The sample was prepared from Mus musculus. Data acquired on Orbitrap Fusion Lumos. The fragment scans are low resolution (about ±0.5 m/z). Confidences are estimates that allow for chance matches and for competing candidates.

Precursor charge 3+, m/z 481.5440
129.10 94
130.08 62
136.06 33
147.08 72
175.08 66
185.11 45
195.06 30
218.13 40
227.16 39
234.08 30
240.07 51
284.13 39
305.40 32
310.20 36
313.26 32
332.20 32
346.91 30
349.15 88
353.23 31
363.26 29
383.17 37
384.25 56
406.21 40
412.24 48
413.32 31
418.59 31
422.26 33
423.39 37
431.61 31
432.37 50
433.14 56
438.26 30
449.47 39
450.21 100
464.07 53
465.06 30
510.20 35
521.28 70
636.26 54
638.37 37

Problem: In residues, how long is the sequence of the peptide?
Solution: It contains 13 residues.

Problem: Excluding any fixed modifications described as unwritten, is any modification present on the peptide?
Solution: Yes, it carries phosphorylation on T4.

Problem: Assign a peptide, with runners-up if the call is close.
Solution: AKET(ph)PEADATSSR
Chance of being right: 99%
Lower-ranked matches: none

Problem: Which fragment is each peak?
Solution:
- y1, 175.08
- y3, 349.15
- b4-H3PO4, 412.24
- y8++, 418.59
- y4, 450.21
- b4, 510.20
- y5, 521.28
- y6, 636.26

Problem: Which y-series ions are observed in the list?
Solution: y1, y3, y4, y5, y6 and y8.

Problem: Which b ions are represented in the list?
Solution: b4.

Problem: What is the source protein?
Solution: C-Jun-amino-terminal kinase-interacting protein 3 (Mapk8ip3, Q9ESN9), residues 761 to 773.